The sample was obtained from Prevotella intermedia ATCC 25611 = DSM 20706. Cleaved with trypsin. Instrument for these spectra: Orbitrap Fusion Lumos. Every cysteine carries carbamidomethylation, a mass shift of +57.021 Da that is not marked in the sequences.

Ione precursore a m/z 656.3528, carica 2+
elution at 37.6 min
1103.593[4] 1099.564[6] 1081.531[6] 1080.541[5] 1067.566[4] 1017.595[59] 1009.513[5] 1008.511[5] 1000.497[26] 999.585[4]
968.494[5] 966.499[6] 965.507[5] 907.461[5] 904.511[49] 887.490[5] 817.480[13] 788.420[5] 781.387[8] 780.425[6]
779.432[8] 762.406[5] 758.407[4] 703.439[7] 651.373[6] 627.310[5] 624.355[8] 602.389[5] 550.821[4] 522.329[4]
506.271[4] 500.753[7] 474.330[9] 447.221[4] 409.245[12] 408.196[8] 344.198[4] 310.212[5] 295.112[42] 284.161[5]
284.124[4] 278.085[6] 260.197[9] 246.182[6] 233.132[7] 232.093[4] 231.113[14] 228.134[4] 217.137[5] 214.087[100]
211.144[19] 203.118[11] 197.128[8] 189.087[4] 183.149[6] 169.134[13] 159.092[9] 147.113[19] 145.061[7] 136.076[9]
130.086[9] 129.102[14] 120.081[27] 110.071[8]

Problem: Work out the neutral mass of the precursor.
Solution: 1310.691 Da [(m/z − 1.00728) × 2].

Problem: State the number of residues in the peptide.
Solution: 11 residues in total.

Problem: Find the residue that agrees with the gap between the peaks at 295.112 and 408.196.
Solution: A difference of 113.084 is observed; it matches leucine or isoleucine (L/I), residue mass 113.084.

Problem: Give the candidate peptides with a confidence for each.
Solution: {"FM[Oxidation]LSNTQTLLK": "99%"}

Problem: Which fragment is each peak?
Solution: 120.081: imm F; 129.102: y1-H2O; 130.086: y1-NH3; 147.113: y1; 231.113: b2-CH4SO; 260.197: y2; 295.112: b2; 344.198: b3-CH4SO; 408.196: b3; 409.245: y7^2; 474.330: y4; 602.389: y5; 624.355: p-CH4SO^2; 703.439: y6; 817.480: y7; 887.490: y8-NH3; 904.511: y8; 999.585: y9-H2O; 1017.595: y9